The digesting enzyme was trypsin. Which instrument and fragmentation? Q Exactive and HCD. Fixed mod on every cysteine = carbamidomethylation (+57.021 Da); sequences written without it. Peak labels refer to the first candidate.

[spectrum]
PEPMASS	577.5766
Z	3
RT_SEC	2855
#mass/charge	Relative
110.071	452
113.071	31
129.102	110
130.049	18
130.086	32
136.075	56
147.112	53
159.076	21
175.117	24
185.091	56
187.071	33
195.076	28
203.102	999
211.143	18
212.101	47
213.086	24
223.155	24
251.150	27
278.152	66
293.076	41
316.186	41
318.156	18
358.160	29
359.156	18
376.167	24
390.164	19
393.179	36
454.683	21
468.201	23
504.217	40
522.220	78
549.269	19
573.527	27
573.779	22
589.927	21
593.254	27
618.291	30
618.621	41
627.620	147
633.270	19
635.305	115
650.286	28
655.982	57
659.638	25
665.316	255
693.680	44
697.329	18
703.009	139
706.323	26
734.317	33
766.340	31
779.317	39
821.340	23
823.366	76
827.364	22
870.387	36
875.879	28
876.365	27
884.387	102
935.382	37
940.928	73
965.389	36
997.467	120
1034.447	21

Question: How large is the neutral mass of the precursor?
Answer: The value is 1729.708 Da, the product of (m/z − 1.00728) and 3.

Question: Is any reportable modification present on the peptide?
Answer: Yes. Modification(s): deamidation on N1.

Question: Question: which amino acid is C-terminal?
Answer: The residue is lysine (K).

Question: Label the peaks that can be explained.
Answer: y_1 147.112, y_2 278.152, y_3 393.179, y_5 635.305, y_5++ 318.156, y_6 766.340, y_7 823.366, b_3 359.156, b_4 522.220, b_5 593.254, b_7 779.317, b_7++ 390.164, b_8++ 454.683, b_9 965.389, y_1-H2O 129.102, y_1-NH3 130.086, y_8-NH3 935.382, int(IED) 358.160, Imm-Y 136.075

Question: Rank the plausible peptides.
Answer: N(+0.98)DKYAGEEGMIEDMK
ID confidence: 0.98

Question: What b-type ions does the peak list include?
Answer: b3, b4, b5, b7, b8 and b9.

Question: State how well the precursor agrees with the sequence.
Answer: Theory gives m/z 577.5798; the error is then -5.5 ppm.

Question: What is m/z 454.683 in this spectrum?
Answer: The ion b_8++ gives the peak at m/z 454.683; it corresponds to the first 8 residues (NDKYAGEE), charge 2+.

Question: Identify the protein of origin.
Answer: Protein polybromo-1 (PBRM1, Q86U86), residues 577 to 591.